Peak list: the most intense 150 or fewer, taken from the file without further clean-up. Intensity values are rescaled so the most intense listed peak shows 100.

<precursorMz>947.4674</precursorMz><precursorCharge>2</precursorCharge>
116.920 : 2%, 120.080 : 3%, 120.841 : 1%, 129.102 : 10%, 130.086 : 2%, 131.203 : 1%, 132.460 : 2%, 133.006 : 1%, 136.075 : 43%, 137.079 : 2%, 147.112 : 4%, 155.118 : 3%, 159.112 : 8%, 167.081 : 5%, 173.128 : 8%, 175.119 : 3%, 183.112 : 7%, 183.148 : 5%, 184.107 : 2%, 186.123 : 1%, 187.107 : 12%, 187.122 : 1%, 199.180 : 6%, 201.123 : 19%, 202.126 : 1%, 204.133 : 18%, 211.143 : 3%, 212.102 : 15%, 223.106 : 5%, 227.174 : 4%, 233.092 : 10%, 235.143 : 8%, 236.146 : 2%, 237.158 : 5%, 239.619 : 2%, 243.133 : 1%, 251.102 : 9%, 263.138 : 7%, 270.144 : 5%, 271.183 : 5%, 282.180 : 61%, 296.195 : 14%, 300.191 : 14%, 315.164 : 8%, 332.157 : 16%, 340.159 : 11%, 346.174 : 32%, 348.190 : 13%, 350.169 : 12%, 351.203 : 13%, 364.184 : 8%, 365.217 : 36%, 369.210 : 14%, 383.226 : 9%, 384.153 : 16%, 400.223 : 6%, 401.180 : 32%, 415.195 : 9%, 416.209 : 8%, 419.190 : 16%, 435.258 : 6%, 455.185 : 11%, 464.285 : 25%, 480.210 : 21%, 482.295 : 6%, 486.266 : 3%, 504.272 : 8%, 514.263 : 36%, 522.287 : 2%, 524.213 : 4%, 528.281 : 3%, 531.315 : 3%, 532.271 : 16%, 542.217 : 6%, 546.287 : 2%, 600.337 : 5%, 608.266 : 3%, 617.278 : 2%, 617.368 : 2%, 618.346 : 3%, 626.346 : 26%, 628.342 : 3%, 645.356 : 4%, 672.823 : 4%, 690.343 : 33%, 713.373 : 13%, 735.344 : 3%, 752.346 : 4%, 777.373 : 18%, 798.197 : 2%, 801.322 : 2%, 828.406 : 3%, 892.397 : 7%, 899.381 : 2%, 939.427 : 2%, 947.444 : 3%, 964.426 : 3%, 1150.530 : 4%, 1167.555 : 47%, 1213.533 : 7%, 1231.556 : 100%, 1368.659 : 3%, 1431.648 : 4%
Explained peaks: 147.11 y1 | 204.13 y2 | 480.21 y4 | 690.34 y6 | 777.37 y7 | 892.40 y8 | 1231.56 y11 | 672.82 y12++ | 201.12 b2 | 300.19 b3 | 129.10 y1-H2O | 130.09 y1-NH3 | 186.12 y2-H2O | 187.11 y2-NH3 | 315.16 y3-H2O | 416.21 y4-CH4SO | 626.35 y6-CH4SO | 828.41 y8-CH4SO | 1167.56 y11-CH4SO | 1213.53 y11-H2O | 183.11 b2-H2O | 282.18 b3-H2O | 532.27 b5-H2O | 645.36 b6-H2O | 173.13 a2 | 332.16 int. SVY-H2O | 340.16 int. PNQ | 346.17 int. YSL-H2O | 350.17 int. SVY | 364.18 int. YSL | 455.19 int. PNQD | 542.22 int. PNQDS | 136.08 imm(Y) | 137.08 imm(Y) M+1 | 202.13 b2 M+1
Ranked matches:
1. LSVYSLPNQDSPLM(+15.99)EGK 99%
Calculated mass: 1892.9190 Da
Share of listed intensity explained: 57%
Bonds covered: 10 of 16
Neutral mass: 1892.920 Da
Order not shown by the fragments: L1-S2, Y4-S5, P7-Q9, P12-L13, M14-E15

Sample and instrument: Proteolysis was carried out with trypsin. Instrument of acquisition: Q Exactive. Fragments with a clear isotope pattern were recalculated as singly charged ions.